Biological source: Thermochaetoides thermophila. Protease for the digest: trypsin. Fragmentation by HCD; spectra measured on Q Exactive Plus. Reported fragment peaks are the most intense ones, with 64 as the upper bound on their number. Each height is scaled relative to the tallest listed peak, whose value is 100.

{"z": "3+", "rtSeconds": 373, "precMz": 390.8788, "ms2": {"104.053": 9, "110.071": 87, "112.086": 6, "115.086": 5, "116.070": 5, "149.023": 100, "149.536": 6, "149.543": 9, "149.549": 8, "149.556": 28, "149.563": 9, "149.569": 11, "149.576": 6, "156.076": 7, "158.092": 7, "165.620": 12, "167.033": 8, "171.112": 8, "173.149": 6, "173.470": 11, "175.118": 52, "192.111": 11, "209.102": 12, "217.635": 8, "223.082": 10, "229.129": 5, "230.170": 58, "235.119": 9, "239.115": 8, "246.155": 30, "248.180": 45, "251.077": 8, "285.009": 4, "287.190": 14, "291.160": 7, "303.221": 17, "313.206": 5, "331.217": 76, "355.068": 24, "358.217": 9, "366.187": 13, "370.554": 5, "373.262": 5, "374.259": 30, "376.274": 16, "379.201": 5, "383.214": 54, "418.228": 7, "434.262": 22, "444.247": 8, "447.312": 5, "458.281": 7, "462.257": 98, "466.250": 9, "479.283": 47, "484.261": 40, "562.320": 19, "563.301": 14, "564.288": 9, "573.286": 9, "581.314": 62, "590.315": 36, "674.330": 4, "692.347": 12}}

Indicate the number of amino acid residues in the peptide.
8 residues in total.

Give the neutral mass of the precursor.
1169.615 Da, obtained as 3 × (m/z − 1.00728).

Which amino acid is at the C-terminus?
That is arginine (R).

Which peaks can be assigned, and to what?
y1 (175.12), y2 (246.16), y3 (383.21), y3++ (192.11), y4 (484.26), y5 (581.31), y5++ (291.16), b1 (331.22), b2 (462.26), b3 (590.32), y1-NH3 (158.09), y2-NH3 (229.13), y3-NH3 (366.19), y4-H2O (466.25), y5-H2O (563.30), y5-NH3 (564.29), y6-NH3 (692.35), b2-H2O (444.25), b3-NH3 (573.29), a1 (303.22), a2 (434.26), a3 (562.32), int HA (209.10), int TH (239.12), imm(M) (104.05), imm(H) (110.07), imm(R-NH3) (112.09), tag ion (230.17)

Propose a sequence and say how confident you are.
[+229.1629]-TMQPTHAR - 99%